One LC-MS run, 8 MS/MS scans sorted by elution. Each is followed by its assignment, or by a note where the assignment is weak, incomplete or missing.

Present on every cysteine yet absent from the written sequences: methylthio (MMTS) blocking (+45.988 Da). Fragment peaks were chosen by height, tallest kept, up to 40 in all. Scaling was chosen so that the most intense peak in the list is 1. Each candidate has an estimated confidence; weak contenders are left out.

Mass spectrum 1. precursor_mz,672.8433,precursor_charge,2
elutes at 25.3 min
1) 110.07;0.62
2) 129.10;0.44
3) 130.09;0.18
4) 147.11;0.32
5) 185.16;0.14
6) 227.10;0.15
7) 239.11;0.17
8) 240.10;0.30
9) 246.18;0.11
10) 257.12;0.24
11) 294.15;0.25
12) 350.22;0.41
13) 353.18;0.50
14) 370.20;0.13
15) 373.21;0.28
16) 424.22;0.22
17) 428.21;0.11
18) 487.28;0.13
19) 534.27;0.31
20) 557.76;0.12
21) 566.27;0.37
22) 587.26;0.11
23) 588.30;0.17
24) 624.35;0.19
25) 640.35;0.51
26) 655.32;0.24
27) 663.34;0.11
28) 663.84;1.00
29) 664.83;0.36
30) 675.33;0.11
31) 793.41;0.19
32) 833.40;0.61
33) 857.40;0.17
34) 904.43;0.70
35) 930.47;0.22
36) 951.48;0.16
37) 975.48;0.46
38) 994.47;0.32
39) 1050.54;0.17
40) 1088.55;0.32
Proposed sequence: QQLAAGTSAGSPEK (high)
Monoisotopic mass: 1343.6681 Da; Explained intensity: 54%
Fragment matches:
m/z 663.84: precursor-18^2
m/z 904.43: y10
m/z 833.40: y9
m/z 353.18: b3-17
m/z 975.48: y11
m/z 129.10: y1-18
m/z 147.11: y1
m/z 1088.55: y12
m/z 240.10: b2-17
m/z 373.21: y3
m/z 257.12: b2
m/z 424.22: b4-17
m/z 130.09: y1-17
m/z 588.30: y6
m/z 239.11: b2-18
m/z 227.10: internal PE
m/z 370.20: b3
m/z 675.33: y7

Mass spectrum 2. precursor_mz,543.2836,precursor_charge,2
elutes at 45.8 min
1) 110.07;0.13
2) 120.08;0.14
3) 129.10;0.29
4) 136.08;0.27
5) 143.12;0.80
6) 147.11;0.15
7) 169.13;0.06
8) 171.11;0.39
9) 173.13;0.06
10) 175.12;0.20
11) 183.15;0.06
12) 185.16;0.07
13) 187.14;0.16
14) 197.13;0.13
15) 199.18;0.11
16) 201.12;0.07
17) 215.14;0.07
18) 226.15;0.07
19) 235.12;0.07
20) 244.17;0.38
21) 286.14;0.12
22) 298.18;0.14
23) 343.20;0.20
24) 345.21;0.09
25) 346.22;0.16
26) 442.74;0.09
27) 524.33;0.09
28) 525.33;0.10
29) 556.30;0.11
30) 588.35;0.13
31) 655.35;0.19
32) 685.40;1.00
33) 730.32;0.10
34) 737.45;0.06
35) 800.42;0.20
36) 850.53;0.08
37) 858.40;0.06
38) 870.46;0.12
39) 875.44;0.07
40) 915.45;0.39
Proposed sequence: GLDDPSQVVR (high)
Monoisotopic mass: 1084.5513 Da; Explained intensity: 48%
Fragment matches:
m/z 685.40: y6
m/z 143.12: a2
m/z 171.11: b2
m/z 915.45: y8
m/z 800.42: y7
m/z 175.12: y1
m/z 343.20: y6^2
m/z 588.35: y5
m/z 286.14: b3

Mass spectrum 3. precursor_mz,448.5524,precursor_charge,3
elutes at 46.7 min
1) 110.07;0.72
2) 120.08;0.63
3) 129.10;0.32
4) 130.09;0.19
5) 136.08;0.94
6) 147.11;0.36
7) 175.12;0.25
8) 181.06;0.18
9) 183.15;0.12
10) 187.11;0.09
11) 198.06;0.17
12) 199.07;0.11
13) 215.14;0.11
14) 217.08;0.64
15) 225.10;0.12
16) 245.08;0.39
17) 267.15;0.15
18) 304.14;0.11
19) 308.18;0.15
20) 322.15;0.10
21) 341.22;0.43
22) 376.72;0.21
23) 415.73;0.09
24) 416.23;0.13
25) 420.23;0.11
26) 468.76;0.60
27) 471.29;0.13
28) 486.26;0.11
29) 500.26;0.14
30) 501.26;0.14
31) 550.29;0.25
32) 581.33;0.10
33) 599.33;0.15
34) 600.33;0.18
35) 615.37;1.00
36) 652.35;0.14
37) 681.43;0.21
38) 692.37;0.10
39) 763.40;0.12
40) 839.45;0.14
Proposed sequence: DEYPSHPMVLR (high)
Monoisotopic mass: 1342.6340 Da; Explained intensity: 55%; Protein's organism: Rattus norvegicus
Fragment matches:
m/z 615.37: y5
m/z 136.08: imm. Y
m/z 110.07: imm. H
m/z 217.08: a2
m/z 468.76: y8^2
m/z 245.08: b2
m/z 175.12: y1
m/z 550.29: y9^2
m/z 376.72: y6^2
m/z 308.18: y5^2
m/z 839.45: y7
m/z 225.10: internal SH
m/z 420.23: y7^2
m/z 304.14: internal PSH-18
m/z 322.15: internal PSH

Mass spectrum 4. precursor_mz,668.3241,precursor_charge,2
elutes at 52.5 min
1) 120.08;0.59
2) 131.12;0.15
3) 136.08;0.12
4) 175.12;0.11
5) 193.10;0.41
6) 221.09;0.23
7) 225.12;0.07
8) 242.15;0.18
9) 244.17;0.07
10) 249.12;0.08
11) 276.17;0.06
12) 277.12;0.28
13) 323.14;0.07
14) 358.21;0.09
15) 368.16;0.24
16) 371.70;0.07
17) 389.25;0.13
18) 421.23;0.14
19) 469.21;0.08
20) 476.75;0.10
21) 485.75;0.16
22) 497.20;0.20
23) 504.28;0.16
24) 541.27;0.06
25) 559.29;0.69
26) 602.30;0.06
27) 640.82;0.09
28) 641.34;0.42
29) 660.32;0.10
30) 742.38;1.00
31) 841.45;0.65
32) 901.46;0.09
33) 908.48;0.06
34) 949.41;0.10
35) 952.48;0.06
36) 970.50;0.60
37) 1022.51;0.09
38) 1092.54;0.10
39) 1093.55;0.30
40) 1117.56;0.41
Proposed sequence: ADTFTEEIAPNK (low)
Fragment matches:
m/z 120.08: imm. F
m/z 901.46: y8
m/z 358.21: y3

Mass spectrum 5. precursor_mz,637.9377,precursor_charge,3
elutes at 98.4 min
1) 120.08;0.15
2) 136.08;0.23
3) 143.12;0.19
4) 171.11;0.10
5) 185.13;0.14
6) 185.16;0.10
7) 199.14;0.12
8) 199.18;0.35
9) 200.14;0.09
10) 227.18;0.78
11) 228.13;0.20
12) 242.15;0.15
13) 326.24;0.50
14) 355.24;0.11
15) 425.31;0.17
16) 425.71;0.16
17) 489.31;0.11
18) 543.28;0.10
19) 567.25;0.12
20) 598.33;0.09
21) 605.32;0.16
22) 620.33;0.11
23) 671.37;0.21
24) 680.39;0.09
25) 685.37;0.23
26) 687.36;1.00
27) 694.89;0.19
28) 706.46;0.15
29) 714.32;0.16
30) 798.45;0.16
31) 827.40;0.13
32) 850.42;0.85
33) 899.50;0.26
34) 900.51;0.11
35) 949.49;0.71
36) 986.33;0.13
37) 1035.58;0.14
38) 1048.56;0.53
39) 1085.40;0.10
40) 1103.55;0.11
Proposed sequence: HDGSEPCVDVLFGDGYR (fairly high)
Monoisotopic mass: 1910.7927 Da; Explained intensity: 11%; Protein's organism: Rattus norvegicus
Fragment matches:
m/z 136.08: imm. Y
m/z 714.32: y6
m/z 120.08: imm. F
m/z 986.33: b9
m/z 827.40: y7
m/z 567.25: y5
m/z 1085.40: b10

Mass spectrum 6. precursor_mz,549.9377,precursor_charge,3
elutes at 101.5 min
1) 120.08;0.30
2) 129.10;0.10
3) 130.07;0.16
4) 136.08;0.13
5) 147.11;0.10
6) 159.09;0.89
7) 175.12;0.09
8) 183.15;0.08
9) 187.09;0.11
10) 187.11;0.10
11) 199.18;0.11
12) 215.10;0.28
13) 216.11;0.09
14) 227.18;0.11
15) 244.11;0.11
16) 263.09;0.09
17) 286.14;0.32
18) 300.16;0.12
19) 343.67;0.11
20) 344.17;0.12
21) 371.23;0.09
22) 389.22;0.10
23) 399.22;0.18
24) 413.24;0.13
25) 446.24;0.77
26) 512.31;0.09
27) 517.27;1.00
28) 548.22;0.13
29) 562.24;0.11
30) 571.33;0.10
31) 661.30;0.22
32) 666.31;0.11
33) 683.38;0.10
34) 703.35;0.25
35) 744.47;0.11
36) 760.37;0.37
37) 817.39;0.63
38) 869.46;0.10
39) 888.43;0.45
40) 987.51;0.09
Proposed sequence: VDAILCVAGGWAGGNAK (high)
Monoisotopic mass: 1646.7909 Da; Explained intensity: 79%; Protein's organism: Rattus norvegicus
Fragment matches:
m/z 517.27: y6
m/z 159.09: imm. W
m/z 446.24: y5
m/z 817.39: y9
m/z 888.43: b9
m/z 760.37: b7
m/z 286.14: b3
m/z 215.10: b2
m/z 703.35: y7
m/z 661.30: b6
m/z 399.22: b4
m/z 413.24: internal DAIL
m/z 300.16: internal DAI
m/z 244.11: internal GW
m/z 343.67: y7-17^2
m/z 199.18: internal IL-28
m/z 227.18: internal IL
m/z 129.10: y1-18
m/z 187.11: a2
m/z 147.11: y1
m/z 389.22: y4
m/z 263.09: internal LC
m/z 216.11: internal GW-28
m/z 371.23: a4
m/z 512.31: b5

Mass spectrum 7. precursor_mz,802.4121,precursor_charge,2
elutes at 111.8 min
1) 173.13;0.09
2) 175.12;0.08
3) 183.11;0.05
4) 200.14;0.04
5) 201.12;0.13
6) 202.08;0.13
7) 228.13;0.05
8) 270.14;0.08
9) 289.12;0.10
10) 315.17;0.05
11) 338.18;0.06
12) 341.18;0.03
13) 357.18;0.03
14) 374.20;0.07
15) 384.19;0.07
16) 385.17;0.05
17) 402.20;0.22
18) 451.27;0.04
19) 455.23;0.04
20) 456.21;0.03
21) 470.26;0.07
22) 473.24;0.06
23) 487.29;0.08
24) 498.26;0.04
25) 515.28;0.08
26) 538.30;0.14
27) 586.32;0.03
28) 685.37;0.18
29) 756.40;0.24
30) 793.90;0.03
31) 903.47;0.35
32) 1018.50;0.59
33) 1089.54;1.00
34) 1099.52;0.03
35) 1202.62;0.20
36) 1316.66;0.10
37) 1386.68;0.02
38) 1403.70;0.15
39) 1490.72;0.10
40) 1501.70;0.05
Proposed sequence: ISSNLADFAFSLYR (high)
Monoisotopic mass: 1602.8042 Da; Explained intensity: 92%
Fragment matches:
m/z 1089.54: y9
m/z 1018.50: y8
m/z 903.47: y7
m/z 756.40: y6
m/z 402.20: b4
m/z 1202.62: y10
m/z 685.37: y5
m/z 1403.70: y12
m/z 538.30: y4
m/z 201.12: b2
m/z 202.08: internal SN
m/z 289.12: internal SSN
m/z 1316.66: y11
m/z 1490.72: y13
m/z 173.13: a2
m/z 515.28: b5
m/z 270.14: b3-18
m/z 175.12: y1
m/z 487.29: a5
m/z 384.19: b4-18
m/z 374.20: a4
m/z 338.18: y2
m/z 315.17: internal SNL
m/z 228.13: internal NL
m/z 183.11: b2-18
m/z 385.17: b4-17
m/z 498.26: b5-17
m/z 451.27: y3
m/z 200.14: internal NL-28
m/z 586.32: b6
m/z 793.90: precursor-17^2

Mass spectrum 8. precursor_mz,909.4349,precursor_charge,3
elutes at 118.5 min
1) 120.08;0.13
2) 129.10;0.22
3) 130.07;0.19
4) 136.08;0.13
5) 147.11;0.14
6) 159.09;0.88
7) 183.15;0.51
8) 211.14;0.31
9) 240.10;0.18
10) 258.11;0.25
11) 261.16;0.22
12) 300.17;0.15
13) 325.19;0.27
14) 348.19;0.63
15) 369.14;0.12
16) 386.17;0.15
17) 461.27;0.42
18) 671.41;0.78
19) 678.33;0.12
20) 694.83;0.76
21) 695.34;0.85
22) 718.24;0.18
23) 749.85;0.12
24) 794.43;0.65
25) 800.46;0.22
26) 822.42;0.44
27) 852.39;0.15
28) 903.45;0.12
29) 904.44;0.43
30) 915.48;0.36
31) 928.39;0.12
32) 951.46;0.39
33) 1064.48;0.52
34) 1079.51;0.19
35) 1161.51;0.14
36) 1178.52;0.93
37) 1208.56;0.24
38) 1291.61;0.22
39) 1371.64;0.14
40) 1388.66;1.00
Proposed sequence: YVWLVYEQEQPLNCDEPILSNK (high)
Monoisotopic mass: 2725.2768 Da; Explained intensity: 74%; Protein's organism: Rattus norvegicus
Fragment matches:
m/z 1388.66: y12
m/z 1178.52: y10
m/z 159.09: imm. W
m/z 695.34: y12^2 iso1
m/z 671.41: y6
m/z 694.83: y12^2
m/z 348.19: y3
m/z 1064.48: y9
m/z 183.15: internal PL-28
m/z 461.27: y4
m/z 915.48: y8
m/z 211.14: internal PL
m/z 325.19: internal PLN
m/z 258.11: internal EQ
m/z 800.46: y7
m/z 1291.61: y11
m/z 129.10: y1-18
m/z 261.16: y2
m/z 240.10: internal EQ-18
m/z 386.17: internal QEQ
m/z 300.17: internal WL
m/z 1371.64: y12-17
m/z 147.11: y1
m/z 136.08: imm. Y
m/z 749.85: y13-18^2

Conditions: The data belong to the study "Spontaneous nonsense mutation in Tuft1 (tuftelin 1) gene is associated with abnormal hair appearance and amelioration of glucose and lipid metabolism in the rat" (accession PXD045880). Organism(s): Rattus norvegicus. Sample conditions: strain: BXH6 recombinant inbred; material: liver; genotype: wild type. The sample was digested using trypsin. The instrument was Orbitrap Exploris 480, and the fragmentation method was HCD.